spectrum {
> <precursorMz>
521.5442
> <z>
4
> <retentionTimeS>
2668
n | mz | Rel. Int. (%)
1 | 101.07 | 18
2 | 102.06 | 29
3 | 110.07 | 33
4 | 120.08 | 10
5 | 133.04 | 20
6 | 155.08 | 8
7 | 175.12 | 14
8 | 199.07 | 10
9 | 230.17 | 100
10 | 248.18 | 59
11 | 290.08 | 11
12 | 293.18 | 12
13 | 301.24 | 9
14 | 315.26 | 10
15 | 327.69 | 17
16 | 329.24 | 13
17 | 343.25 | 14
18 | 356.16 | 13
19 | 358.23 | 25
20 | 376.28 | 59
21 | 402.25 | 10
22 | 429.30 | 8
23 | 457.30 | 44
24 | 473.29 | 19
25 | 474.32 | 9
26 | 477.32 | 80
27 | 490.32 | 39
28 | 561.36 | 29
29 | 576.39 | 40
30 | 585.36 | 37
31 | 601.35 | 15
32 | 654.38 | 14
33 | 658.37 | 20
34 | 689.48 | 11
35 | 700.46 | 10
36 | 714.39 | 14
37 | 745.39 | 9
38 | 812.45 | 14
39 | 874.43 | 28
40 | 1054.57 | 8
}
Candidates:
1. [TMT6plex]-ATAQGPGLEPSGNIANK[TMT6plex]: near certain
Modifications: a TMT 6/10/11-plex tag on the N-terminus and a TMT 6/10/11-plex tag on K17; Precursor error: +0.1 ppm; Explained intensity: 40%; Cleavages seen: 9 of 16; Source protein: Filamin A (flna, I3KN85); Measured neutral mass: 2082.148 Da; Order taken from the database: A1-T2, P6-G7, L8-E9, P10-I14
Ions assigned: 101.07 -> imm(Q), 102.06 -> imm(E), 230.17 -> tag ion, 356.16 -> internal PSGN, 376.28 -> y1, 402.25 -> b2, 473.29 -> b3, 490.32 -> y2, 561.36 -> y3, 601.35 -> b4, 658.37 -> b5, 812.45 -> b7, 1054.57 -> b9
Probable co-eluting peptide: [TMT6plex]-GAVQC[Carbamidomethyl]ELVTK[TMT6plex], 3+, precursor 521.64. Ions: 358.23 -> b2, 457.30 -> b3, 477.32 -> y2, 576.39 -> y3, 585.36 -> b4, 689.48 -> y4, 745.39 -> b5, 874.43 -> b6

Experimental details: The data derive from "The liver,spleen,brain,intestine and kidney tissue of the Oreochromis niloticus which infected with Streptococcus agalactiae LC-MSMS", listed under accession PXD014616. Species of origin: Oreochromis niloticus niloticus. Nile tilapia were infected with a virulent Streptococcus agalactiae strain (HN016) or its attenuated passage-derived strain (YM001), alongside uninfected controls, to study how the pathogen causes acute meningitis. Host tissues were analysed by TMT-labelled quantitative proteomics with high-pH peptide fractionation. Experimental condition: fraction: 10. The protease used was trypsin. Spectra were recorded on Q Exactive using HCD fragmentation.